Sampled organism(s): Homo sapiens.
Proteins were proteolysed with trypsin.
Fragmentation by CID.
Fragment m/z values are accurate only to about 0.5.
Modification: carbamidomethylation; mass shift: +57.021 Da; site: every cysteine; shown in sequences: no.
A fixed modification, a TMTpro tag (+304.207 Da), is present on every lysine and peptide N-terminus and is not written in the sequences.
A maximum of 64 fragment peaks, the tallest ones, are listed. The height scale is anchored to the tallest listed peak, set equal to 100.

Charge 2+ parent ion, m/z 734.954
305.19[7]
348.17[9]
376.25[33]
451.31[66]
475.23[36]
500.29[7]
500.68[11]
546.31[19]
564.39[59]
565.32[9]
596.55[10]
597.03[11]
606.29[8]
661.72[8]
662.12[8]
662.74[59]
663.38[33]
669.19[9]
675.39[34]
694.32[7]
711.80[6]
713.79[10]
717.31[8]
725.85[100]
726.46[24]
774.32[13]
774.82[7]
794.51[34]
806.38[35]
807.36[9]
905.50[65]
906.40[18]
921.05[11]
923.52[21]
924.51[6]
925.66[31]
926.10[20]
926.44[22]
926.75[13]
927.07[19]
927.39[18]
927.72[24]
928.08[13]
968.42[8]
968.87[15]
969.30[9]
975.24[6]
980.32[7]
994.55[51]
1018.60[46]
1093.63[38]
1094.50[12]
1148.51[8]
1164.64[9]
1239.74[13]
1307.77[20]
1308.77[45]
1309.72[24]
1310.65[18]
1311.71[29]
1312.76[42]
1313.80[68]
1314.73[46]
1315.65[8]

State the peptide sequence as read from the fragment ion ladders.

Precursor at m/z 734.954 and 2+, hence neutral mass 1467.893 Da.

y series, C-terminal residue first, counted from water plus a proton (19.018):
y1 451.31: +432.29 = K(+304.21)
y2 564.39: +113.08 = L/I
y3 663.38: +98.99 = V
y4 794.51: +131.13 = M
y5 923.52: +129.01 = E
y6 994.55: +71.03 = A
y7 1093.63: +99.08 = V
Delta mass, final y ion to intact peptide (MH+): 375.27 = A with the terminal +304.21

With a proton (1.007) as the starting point, the b ladder from the N-terminus reads:
b1 376.25: +375.24 = A with the terminal +304.21
b2 475.23: +98.98 = V
b3 546.31: +71.08 = A
b4 675.39: +129.08 = E
b5 806.38: +130.99 = M
b6 905.50: +99.12 = V
b7 1018.60: +113.10 = L/I
From the last b ion up to MH+ less water: 432.29 = K(+304.21)

The match is the peptide AVAEMVLK. Its calculated mass is 1467.898 Da. The ladders do not distinguish L from I.

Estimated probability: 99%
Identified fragments:
| m/z | ion |
|---|---|
| 348.17 | a1 |
| 376.25 | b1 |
| 451.31 | y1 |
| 475.23 | b2 |
| 546.31 | b3 |
| 564.39 | y2 |
| 565.32 | y2 isotope |
| 663.38 | y3 |
| 675.39 | b4 |
| 725.85 | parent-H2O++ |
| 794.51 | y4 |
| 806.38 | b5 |
| 807.36 | b5 isotope |
| 905.50 | b6 |
| 906.40 | b6 isotope |
| 923.52 | y5 |
| 924.51 | y5 isotope |
| 994.55 | y6 |
| 1018.60 | b7 |
| 1093.63 | y7 |
| 1094.50 | y7 isotope |